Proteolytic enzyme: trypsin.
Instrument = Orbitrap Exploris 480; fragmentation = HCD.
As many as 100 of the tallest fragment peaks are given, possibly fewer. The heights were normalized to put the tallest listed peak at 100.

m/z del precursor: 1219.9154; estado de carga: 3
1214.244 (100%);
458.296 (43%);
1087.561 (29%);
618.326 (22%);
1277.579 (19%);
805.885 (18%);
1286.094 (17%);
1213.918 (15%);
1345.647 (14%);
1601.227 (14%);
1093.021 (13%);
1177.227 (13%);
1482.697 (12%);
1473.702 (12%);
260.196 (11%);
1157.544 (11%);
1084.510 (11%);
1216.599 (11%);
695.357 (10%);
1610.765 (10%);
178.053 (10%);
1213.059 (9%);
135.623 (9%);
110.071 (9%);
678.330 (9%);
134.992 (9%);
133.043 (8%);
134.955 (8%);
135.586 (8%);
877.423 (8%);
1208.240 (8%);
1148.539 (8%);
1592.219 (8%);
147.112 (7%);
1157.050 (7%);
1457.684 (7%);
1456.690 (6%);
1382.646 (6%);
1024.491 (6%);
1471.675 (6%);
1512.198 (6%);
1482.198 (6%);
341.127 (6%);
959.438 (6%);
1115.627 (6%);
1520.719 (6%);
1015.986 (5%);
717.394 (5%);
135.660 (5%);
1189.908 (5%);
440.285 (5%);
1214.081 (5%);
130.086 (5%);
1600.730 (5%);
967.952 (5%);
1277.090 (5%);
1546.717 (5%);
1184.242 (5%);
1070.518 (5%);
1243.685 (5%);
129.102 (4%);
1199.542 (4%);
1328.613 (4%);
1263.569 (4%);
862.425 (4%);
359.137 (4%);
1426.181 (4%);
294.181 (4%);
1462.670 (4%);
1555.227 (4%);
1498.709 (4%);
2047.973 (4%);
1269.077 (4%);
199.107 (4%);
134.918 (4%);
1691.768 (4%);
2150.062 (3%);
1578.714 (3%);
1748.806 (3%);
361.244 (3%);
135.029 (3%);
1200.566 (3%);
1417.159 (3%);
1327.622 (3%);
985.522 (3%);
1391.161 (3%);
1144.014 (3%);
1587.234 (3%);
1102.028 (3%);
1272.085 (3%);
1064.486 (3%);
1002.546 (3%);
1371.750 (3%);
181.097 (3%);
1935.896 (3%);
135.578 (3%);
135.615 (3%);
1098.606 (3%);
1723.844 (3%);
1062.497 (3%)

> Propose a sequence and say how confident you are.
QGPQQRPPLLQQC(cam)C(cam)NELHQEEPLC(cam)VC(cam)PTLK, 99%

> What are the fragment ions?
147.11 = y1+ | 260.20 = y2+ | 361.24 = y3+ | 458.30 = y4+ | 618.33 = y5+ | 717.39 = y6+ | 877.42 = y7+ | 1087.56 = y9+ | 1216.60 = y10+ | 1345.65 = y11+ | 1473.70 = y12+ | 1610.77 = y13+ | 805.89 = y13++ | 1723.84 = y14+ | 862.43 = y14++ | 1482.20 = y24++ | 1177.23 = y29+++ | 695.36 = b6+ | 1002.55 = b9+ | 1115.63 = b10+ | 1243.69 = b11+ | 1371.75 = b12+ | 967.95 = b16++ | 2047.97 = b17+ | 1024.49 = b17++ | 1093.02 = b18++ | 1157.05 = b19++ | 1286.09 = b21++ | 1391.16 = b23++ | 1520.72 = b25++ | 1600.73 = b26++ | 129.10 = y1-H2O+ | 130.09 = y1-NH3+ | 440.29 = y4-H2O+ | 1456.69 = y12-NH3+ | 678.33 = b6-NH3+ | 985.52 = b9-NH3+ | 1098.61 = b10-NH3+ | 959.44 = b16-NH3++ | 1015.99 = b17-NH3++ | 1084.51 = b18-NH3++ | 1148.54 = b19-NH3++ | 1213.06 = b20-NH3++ | 1277.09 = b21-H2O++ | 1277.58 = b21-NH3++ | 1382.65 = b23-NH3++ | 1462.67 = b24-NH3++ | 1512.20 = b25-NH3++ | 1592.22 = b26-NH3++ | 1213.92 = precursor-H2O+++ | 1214.24 = precursor-NH3+++ | 181.10 = int(PT-H2O) | 199.11 = int(PT) | 341.13 = int(C(cam)PT-H2O) | 359.14 = int(C(cam)PT) | 110.07 = immonium H | 133.04 = immonium C(cam) | 1157.54 = b19++ iso1 | 1457.68 = y12-NH3+ iso1 | 1482.70 = y24++ iso1 | 1601.23 = b26++ iso1